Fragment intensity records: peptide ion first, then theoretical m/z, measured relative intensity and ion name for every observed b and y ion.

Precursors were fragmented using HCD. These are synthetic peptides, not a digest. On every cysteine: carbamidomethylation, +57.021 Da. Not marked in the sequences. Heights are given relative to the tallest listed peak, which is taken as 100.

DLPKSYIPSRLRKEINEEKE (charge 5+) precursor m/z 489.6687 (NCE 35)
148.060|100 y1+; 229.118|22 b2+; 276.155|32 y2+; 326.171|1 b3+; 405.198|12 y3+;
481.935|3 y11+++; 501.269|1 b9++; 534.241|3 y4+; 541.298|5 b5+; 543.297|58 y13+++;
561.990|9 b14+++; 579.319|2 b10++; 580.992|6 y14+++; 599.684|4 b15+++; 635.346|7 y15+++;
637.699|2 b16+++; 644.349|2 y10++; 664.357|78 y16+++; 704.361|10 b6+; 707.055|27 y17+++;
814.442|6 y13++; 842.481|3 b14++; 914.498|3 b8+; 996.031|2 y16++

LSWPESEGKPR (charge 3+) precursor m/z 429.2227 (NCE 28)
201.123|7 b2+; 229.148|1 y4++; 272.172|5 y2+; 337.185|3 y6++; 401.706|2 y7++;
450.233|100 y8++; 457.288|5 y4+; 543.272|22 y9++; 586.331|2 y5+; 586.788|9 y10++;
673.363|14 y6+; 802.405|7 y7+; 899.458|19 y8+

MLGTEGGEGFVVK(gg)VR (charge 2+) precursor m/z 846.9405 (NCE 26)
175.119|18 y1+; 245.132|24 b2+; 274.187|13 y2+; 302.153|15 b3+; 403.201|18 b4+;
516.325|32 y3+; 532.244|12 b5+; 615.394|35 y4+; 714.462|25 y5+; 724.878|63 y13++;
775.329|11 b8+; 781.420|23 y14++; 861.531|11 y6+; 918.552|67 y7+; 1047.595|24 y8+;
1104.616|32 y9+; 1161.637|100 y10+; 1290.680|36 y11+; 1448.749|15 y13+

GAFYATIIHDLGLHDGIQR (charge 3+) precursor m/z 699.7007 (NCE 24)
129.066|6 b2+; 276.134|34 b3+; 363.188|11 y6++; 439.198|6 b4+; 473.283|11 y4+;
504.783|20 y9++; 510.235|9 b5+; 562.296|6 y10++; 588.310|9 y5+; 611.282|6 b6+;
630.826|29 y11++; 687.368|51 y12++; 725.369|9 y6+; 743.910|31 y13++; 755.396|3 b14++;
794.434|83 y14++; 829.952|100 y15++; 895.474|6 y8+; 911.484|54 y16++; 985.018|14 y17++;
1008.559|3 y9+; 1089.536|6 b10+; 1123.585|6 y10+; 1259.642|3 b12+; 1260.644|3 y11+

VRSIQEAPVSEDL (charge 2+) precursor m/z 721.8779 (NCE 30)
132.102|21 y1+; 247.129|38 y2+; 357.201|6 b6++; 392.719|7 b7++; 441.246|8 b8++;
456.293|6 b4+; 463.203|6 y4+; 659.325|34 y6+; 713.394|34 b6+; 730.362|6 y7+;
784.431|100 b7+; 980.552|45 b9+; 1067.584|13 b10+; 1100.547|7 y10+; 1196.627|14 b11+;
1311.654|10 b12+

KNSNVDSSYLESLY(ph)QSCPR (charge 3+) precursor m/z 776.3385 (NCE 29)
175.119|8 y1+; 272.172|41 y2+; 432.202|24 y3+; 502.207|13 y7++; 519.234|28 y4+;
543.289|5 b5+; 545.723|16 y8++; 554.767|3 b10++; 647.293|39 y5+; 658.315|4 b6+;
662.804|3 b12++; 832.380|18 b8+; 890.323|100 y6+; 995.443|46 b9+; 1003.407|24 y7+;
1090.439|48 y8+; 1108.527|20 b10+; 1219.481|16 y9+; 1237.570|24 b11+; 1324.602|10 b12+

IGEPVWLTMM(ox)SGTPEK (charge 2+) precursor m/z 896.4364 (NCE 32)
147.113|28 y1+; 171.113|41 b2+; 276.155|6 y2+; 300.155|34 b3+; 373.208|95 y3+;
397.208|14 b4+; 474.256|17 y4+; 496.277|64 b5+; 531.277|13 y5+; 618.309|25 y6+;
648.802|11 y11++; 682.356|22 b6+; 746.862|24 y13++; 765.345|24 y7+; 795.440|11 b7+;
896.488|100 b8+; 997.433|96 y9+; 1110.517|81 y10+; 1296.596|93 y11+; 1395.665|13 y12+;
1492.717|22 y13+

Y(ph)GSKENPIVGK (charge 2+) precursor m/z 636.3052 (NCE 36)
147.113|21 y1+; 204.134|70 y2+; 301.058|4 b2+; 303.203|45 y3+; 380.139|6 b6++;
388.090|4 b3+; 416.287|1 y4+; 428.665|5 b7++; 442.764|3 y8++; 486.280|3 y9++;
513.340|11 y5+; 514.790|3 y10++; 516.185|3 b4+; 627.382|2 y6+; 645.228|8 b5+;
756.425|6 y7+; 759.271|100 b6+; 856.324|5 b7+; 884.520|3 y8+; 969.408|19 b8+;
1068.476|8 b9+

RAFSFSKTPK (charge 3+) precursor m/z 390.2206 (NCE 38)
147.113|43 y1+; 228.146|49 b2+; 244.166|100 y2+; 345.213|25 y3+; 375.214|64 b3+;
462.246|92 b4+; 463.248|24 b8++; 473.308|3 y4+; 560.340|14 y5+; 609.314|14 b5+;
696.346|15 b6+; 707.409|2 y6+; 824.441|7 b7+

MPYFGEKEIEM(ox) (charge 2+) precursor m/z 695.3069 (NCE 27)
166.053|40 y1+; 229.101|16 b2+; 295.096|16 y2+; 392.164|45 b3+; 499.729|1 y8++;
537.222|2 y4+; 539.232|12 b4+; 548.263|2 b9++; 581.260|7 y9++; 596.254|2 b5+;
612.784|7 b10++; 629.787|100 y10++; 665.317|10 y5+; 725.296|5 b6+; 794.360|6 y6+;
851.382|56 y7+; 853.391|3 b7+; 982.434|9 b8+; 998.450|50 y8+; 1095.518|15 b9+;
1161.513|31 y9+; 1224.561|15 b10+; 1258.566|14 y10+

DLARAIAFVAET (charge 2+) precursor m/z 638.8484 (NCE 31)
120.066|12 y1+; 229.118|3 b2+; 249.108|10 y2+; 300.155|4 b3+; 320.145|6 y3+;
356.211|6 b7++; 419.214|1 y4+; 429.745|18 b8++; 456.257|3 b4+; 479.279|9 b9++;
514.798|2 b10++; 527.294|3 b5+; 640.378|12 b6+; 711.415|36 b7+; 858.483|100 b8+;
957.552|70 b9+; 1028.589|61 b10+; 1157.631|8 b11+

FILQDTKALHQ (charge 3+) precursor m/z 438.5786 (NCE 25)
147.076|8 y1+; 261.160|11 b2+; 284.135|5 y2+; 349.203|9 y6++; 397.219|1 y3+;
406.717|2 y7++; 468.257|5 y4+; 470.746|11 y8++; 527.288|100 y9++; 583.830|19 y10++;
584.330|11 b10++; 596.352|2 y5+; 697.399|3 y6+; 812.426|15 y7+; 940.485|3 y8+

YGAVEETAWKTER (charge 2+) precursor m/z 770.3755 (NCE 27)
175.119|14 y1+; 221.092|29 b2+; 292.129|79 b3+; 304.162|6 y2+; 391.198|20 b4+;
405.209|29 y3+; 510.759|4 y8++; 520.240|14 b5+; 533.304|32 y4+; 575.280|23 y9++;
624.815|57 y10++; 649.283|9 b6+; 660.333|41 y11++; 688.844|50 y12++; 719.383|39 y5+;
750.330|6 b7+; 790.421|39 y6+; 821.368|7 b8+; 891.468|55 y7+; 1007.447|6 b9+;
1020.511|59 y8+; 1135.542|4 b10+; 1149.553|100 y9+; 1236.589|3 b11+; 1248.622|18 y10+;
1319.659|4 y11+; 1365.632|4 b12+; 1376.680|3 y12+